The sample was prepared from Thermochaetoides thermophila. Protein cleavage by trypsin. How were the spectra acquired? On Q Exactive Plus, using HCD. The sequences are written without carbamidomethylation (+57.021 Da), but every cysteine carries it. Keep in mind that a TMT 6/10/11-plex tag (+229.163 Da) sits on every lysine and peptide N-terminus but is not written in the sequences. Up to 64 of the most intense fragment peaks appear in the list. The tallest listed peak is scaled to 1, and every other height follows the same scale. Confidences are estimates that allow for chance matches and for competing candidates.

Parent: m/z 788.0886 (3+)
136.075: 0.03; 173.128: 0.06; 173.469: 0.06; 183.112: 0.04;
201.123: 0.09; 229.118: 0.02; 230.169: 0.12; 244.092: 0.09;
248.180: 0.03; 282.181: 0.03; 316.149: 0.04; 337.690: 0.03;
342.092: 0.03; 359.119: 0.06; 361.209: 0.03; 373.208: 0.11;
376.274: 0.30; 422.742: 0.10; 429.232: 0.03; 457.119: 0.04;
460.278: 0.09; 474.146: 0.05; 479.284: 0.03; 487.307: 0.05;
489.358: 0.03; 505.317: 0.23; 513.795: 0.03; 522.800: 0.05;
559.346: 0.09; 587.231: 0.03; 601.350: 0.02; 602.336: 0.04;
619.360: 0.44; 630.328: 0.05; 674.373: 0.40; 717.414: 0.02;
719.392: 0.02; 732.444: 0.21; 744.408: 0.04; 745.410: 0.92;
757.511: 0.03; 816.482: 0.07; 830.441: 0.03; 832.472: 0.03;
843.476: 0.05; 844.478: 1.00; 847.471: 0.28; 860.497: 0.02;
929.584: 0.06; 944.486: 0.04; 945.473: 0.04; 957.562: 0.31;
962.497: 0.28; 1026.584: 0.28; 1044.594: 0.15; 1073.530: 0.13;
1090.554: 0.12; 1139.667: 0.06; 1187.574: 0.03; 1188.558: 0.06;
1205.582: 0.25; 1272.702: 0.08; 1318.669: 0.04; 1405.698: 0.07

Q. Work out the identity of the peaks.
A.
173.128  int(LS-CO)
183.112  int(LS-H2O)
201.123  int(LS)
229.118  int(LD)
230.169  intact tag
244.092  int(DQ)
316.149  int(SLD)
359.119  int(DQD)
361.209  b_1
376.274  y_1
429.232  int(LSLD)
460.278  b_2
474.146  int(DQDD)
487.307  y_2-H2O
505.317  y_2
559.346  b_3
601.350  y_3-H2O
602.336  y_3-NH3
619.360  y_3
674.373  b_4
717.414  a_5
732.444  y_4
745.410  b_5
816.482  a_6
830.441  y_5-NH3
844.478  b_6
847.471  y_5
944.486  y_6-H2O
945.473  y_6-NH3
957.562  b_7
962.497  y_6
1026.584  b_8-H2O
1044.594  b_8
1073.530  y_7-NH3
1090.554  y_7
1139.667  b_9-H2O
1187.574  y_8-H2O
1188.558  y_8-NH3
1205.582  y_8
1272.702  b_10
1318.669  y_9
1405.698  y_10

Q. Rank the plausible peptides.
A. MVVDAVLSLDQDDLNEK, near certain, 99%

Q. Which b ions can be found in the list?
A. b1, b2, b3, b4, b5, b6, b7, b8 and b10.